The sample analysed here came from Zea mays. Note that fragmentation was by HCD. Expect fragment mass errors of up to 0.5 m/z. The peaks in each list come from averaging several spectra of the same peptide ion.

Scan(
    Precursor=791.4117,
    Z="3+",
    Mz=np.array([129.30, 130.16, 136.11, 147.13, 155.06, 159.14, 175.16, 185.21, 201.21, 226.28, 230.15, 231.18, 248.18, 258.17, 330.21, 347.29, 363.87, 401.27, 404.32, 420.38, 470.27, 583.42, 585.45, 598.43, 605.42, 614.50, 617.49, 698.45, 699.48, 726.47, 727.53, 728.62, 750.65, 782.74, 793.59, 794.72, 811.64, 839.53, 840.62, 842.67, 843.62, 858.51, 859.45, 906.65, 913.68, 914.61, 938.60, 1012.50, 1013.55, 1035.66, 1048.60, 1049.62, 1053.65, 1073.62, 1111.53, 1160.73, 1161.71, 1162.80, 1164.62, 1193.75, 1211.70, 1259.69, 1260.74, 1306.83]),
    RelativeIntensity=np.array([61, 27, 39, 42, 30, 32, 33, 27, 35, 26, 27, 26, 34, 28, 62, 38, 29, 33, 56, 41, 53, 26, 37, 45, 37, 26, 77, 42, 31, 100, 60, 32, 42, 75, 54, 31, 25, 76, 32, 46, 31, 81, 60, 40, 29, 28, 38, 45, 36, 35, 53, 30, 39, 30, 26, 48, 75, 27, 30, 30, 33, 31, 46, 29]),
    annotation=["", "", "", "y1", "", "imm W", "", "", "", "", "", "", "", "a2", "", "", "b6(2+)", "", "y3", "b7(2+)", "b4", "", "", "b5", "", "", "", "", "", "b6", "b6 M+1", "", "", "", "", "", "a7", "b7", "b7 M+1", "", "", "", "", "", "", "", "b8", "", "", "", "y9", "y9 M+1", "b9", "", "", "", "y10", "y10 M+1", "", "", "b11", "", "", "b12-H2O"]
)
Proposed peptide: REALQQLVDASLDNNTSIWAK
Chance of being right: 0.99
Elemental formula: C102H166N30O35
Intensity explained: 36%
Bond coverage: 10 of 20